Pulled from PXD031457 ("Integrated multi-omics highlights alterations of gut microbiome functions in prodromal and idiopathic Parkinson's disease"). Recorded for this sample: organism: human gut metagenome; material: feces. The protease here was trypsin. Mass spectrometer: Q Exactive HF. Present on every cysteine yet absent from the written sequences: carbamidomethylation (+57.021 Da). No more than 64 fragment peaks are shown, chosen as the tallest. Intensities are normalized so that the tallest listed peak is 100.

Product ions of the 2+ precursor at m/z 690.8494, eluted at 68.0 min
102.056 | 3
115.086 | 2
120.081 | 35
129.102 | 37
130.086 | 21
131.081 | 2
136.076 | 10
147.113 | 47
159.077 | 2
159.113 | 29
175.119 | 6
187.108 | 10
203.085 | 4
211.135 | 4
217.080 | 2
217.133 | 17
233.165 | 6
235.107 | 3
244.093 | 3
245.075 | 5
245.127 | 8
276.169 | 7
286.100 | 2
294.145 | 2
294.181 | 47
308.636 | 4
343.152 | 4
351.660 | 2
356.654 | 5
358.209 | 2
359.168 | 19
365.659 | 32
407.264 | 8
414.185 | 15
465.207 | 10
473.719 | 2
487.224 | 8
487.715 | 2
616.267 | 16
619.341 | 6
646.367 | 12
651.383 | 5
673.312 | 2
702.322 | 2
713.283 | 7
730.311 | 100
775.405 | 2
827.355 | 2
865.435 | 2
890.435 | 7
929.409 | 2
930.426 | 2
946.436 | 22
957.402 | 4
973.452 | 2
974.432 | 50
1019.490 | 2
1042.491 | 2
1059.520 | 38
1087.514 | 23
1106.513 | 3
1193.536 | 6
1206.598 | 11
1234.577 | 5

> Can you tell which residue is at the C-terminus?
K = lysine.

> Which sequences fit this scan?
RSDQENPFIFK (firm, 99%)

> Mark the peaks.
* 102.056 = Imm-E
* 120.081 = Imm-F
* 129.102 = y1-H2O
* 130.086 = y1-NH3
* 147.113 = y1
* 217.133 = PF-CO internal
* 244.093 = DQ internal
* 245.127 = PF internal
* 276.169 = y2-H2O
* 294.181 = y2
* 308.636 = b5++
* 356.654 = b6-H2O++
* 358.209 = PFI internal
* 359.168 = b3
* 365.659 = b6++
* 407.264 = y3
* 414.185 = b7++
* 487.224 = b4
* 487.715 = b8++
* 616.267 = b5
* 651.383 = y5
* 713.283 = b6-NH3
* 730.311 = b6
* 827.355 = b7
* 946.436 = a8
* 957.402 = b8-NH3
* 974.432 = b8
* 1059.520 = a9
* 1087.514 = b9
* 1234.577 = b10

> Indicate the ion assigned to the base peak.
The peak at m/z 730.311 is the ion b6, which here means the first 6 residues (RSDQEN), charge 1+.

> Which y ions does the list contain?
y1, y2, y3 and y5.